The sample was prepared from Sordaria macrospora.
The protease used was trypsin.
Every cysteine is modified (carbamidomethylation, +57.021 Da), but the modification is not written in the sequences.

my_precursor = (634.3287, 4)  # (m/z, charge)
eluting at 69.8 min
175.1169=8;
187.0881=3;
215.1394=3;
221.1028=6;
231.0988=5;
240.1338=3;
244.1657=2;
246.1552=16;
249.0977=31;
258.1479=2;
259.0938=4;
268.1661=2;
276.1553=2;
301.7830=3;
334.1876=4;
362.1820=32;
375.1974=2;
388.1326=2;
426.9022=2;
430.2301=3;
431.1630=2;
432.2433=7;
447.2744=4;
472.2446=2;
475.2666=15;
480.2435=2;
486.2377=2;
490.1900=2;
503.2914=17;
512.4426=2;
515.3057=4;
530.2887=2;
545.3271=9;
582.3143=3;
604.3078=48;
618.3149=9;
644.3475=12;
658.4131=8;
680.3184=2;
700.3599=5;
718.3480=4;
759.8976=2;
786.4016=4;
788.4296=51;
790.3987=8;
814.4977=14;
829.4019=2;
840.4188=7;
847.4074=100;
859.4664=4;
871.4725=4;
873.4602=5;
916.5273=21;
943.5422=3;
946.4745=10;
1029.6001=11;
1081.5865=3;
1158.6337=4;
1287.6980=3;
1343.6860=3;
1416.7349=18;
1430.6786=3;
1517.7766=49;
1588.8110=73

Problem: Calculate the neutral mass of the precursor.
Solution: Computed: 2533.286 Da. Method: (m/z − 1.00728) × 4.

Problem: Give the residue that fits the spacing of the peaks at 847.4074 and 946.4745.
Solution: The separation is 99.0671, consistent with valine (V) at residue mass 99.0684.

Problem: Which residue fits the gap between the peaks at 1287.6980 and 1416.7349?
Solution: Observed difference: 129.0369. Matching residue: glutamate (E). Residue mass: 129.0426.

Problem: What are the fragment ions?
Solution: 175.1169 [y1 +R], 246.1552 [y2 +A], 375.1974 [y3 +E], 503.2914 [y4 +K], 618.3149 [y5 +D], 788.4296 [y7 +GL], 916.5273 [y8 +K], 1029.6001 [y9 +L], 515.3057 [y9^2], 1158.6337 [y10 +E], 1287.6980 [y11 +E], 644.3475 [y11^2], 1416.7349 [y12 +E], 1517.7766 [y13 +T], 1588.8110 [y14 +A], 582.3143 [y16^3 +GV], 249.0977 [b2 +(pyro)-QH], 362.1820 [b3 +I], 475.2666 [b4 +L], 604.3078 [b5 +E], 790.3987 [b6 +W], 847.4074 [b7 +G], 946.4745 [b8 +V], 700.3599 [y12-NH3^2], 786.4016 [y14-NH3^2], 829.4019 [b7-H2O], 680.3184 [b12-NH3^2], 221.1028 [a2], 334.1876 [a3], 231.0988 [internal-TE], 259.0938 [internal-EE], 388.1326 [internal-EEE]

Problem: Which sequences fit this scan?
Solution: (pyro)-QHILEWGVATEEELKGLDKEAR
Confidence: 99%

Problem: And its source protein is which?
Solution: Pyruvate dehydrogenase E1 component subunit alpha, mitochondrial (SMACR_05316, A0A8S8ZWJ1), residues 348 to 369.